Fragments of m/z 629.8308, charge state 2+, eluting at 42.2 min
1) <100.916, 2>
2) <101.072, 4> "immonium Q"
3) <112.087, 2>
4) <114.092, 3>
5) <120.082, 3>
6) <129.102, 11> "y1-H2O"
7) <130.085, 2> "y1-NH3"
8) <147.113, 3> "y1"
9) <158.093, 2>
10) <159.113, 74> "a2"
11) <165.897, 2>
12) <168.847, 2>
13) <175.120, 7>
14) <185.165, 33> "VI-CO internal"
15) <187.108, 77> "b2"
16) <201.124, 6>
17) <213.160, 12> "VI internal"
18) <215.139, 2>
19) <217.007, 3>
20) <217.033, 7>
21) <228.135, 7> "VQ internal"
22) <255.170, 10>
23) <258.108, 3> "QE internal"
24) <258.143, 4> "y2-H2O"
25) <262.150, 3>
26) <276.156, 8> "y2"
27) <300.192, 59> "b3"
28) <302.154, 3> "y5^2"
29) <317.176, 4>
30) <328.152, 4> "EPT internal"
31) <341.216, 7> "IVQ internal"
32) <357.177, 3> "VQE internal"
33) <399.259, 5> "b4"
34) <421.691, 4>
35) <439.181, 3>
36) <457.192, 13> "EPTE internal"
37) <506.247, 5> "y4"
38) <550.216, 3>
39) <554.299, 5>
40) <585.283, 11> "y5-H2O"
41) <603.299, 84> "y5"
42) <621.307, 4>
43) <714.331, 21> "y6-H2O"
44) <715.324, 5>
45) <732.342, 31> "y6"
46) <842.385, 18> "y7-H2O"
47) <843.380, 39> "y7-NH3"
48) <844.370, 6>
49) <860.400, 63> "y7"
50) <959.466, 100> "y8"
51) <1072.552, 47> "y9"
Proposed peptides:
  SVIVQEPTEEK, probability 0.99
Chemical formula: C54H91N13O21
Error: +1.4 ppm
Bond coverage: 8 of 10
Neutral mass: 1257.647 Da
Order not fixed by the main ion series: S1-V2, T8-E9

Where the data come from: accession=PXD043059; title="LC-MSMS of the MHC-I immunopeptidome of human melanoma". Species: Homo sapiens. No protease was used to prepare these peptides. Acquisition was done on orbitrap.